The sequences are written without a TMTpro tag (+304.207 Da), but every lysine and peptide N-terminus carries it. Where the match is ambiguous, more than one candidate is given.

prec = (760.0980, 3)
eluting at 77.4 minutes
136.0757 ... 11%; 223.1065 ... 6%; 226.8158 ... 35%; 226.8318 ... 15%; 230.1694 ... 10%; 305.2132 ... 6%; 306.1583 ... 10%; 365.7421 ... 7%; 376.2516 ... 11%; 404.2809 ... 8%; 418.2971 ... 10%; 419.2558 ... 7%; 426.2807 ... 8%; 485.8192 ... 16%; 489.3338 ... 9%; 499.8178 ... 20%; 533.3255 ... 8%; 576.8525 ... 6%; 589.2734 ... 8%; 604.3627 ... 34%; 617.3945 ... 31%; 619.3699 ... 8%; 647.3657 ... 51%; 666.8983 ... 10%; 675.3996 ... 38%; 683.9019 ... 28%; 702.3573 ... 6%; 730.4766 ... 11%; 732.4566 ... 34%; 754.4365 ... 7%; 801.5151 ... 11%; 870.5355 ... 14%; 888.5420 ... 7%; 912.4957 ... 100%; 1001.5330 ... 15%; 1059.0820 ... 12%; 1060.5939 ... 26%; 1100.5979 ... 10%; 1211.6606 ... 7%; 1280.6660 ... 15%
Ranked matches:
  NKFPGVDPLLGPEMR (99%)
Formula: C91[13C]14H170N22[15N]4O27S; Backbone bonds with an ion: 8 of 14; Neutral mass: 2277.272 Da
Matched peaks: {"whole tag": 305.2132, "y2+": 306.1583, "b1+": 419.2558, "b2++": 426.2807, "b3++": 499.8178, "b5++": 576.8525, "y5+": 589.2734, "b7++": 683.9019, "y6+": 702.3573, "y8+": 912.4957, "y12+": 1280.6660}

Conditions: Protease used: trypsin. Instrument used: Orbitrap Fusion Lumos.